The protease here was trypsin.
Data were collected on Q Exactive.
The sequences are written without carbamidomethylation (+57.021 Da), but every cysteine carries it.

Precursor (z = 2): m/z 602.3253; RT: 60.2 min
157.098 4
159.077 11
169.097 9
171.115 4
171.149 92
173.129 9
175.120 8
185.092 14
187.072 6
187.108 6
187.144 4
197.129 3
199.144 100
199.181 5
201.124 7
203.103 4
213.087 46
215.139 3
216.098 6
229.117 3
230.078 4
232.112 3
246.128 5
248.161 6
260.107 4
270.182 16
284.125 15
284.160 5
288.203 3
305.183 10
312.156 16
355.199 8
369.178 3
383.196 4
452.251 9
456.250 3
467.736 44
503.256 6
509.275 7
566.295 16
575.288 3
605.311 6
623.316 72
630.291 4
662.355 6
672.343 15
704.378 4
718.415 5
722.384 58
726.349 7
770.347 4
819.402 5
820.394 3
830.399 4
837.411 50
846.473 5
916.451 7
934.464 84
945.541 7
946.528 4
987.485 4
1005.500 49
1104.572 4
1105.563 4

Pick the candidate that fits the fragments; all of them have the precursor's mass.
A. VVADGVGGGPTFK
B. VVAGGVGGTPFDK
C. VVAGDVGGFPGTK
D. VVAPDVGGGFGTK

Candidate D, VVAPDVGGGFGTK.

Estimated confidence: secure
Fragment matches:
248.161,y2
305.183,y3
452.251,y4
509.275,y5
566.295,y6
623.316,y7
722.384,y8
837.411,y9
934.464,y10
467.736,y10(2+)
1005.500,y11
503.256,y11(2+)
1104.572,y12
199.144,b2
270.182,b3
605.311,y7-H2O
704.378,y8-H2O
819.402,y9-H2O
916.451,y10-H2O
987.485,y11-H2O
171.149,a2
157.098,VG internal
159.077,GT internal
169.097,AP internal
171.115,VA internal
185.092,PD-CO internal
213.087,PD internal
284.125,APD internal
312.156,PDV internal
369.178,PDVG internal
383.196,VAPD internal